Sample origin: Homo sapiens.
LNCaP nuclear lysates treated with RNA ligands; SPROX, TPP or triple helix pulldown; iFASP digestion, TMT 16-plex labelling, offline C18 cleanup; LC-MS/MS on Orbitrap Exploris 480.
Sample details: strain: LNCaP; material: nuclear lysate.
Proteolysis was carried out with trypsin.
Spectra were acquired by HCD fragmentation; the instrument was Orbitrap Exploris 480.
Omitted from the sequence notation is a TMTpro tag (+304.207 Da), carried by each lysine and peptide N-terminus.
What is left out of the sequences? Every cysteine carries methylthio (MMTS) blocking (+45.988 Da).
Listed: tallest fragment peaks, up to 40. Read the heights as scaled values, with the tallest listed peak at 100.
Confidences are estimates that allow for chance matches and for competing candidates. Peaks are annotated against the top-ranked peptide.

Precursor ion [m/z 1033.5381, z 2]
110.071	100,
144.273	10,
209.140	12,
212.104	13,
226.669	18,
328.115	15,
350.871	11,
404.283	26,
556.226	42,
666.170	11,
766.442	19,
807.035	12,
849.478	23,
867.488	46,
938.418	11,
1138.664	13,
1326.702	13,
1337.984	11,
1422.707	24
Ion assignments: 404.28 (b1), 766.44 (b4), 867.49 (b5), 1422.71 (b10), 849.48 (b5-H2O), 328.12 (internal PDD), 556.23 (internal PDDLD), 110.07 (imm. H)
Candidates:
* VFNTTPDDLDLHVIY 85%
* anything else 15%
PTMs: only the fixed ones
Formula: C89[13C]7H145N19[15N]2O29
Precursor mass error: -3.7 ppm
Bonds covered: 4 of 14
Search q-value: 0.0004
From protein: RNA-splicing ligase RtcB homolog (RTCB, Q9Y3I0)
Observed mass: 2065.062 Da
Specificity: one end was not made by the enzyme
Order not shown by the fragments: F2-T4, P6-D10, L11-Y15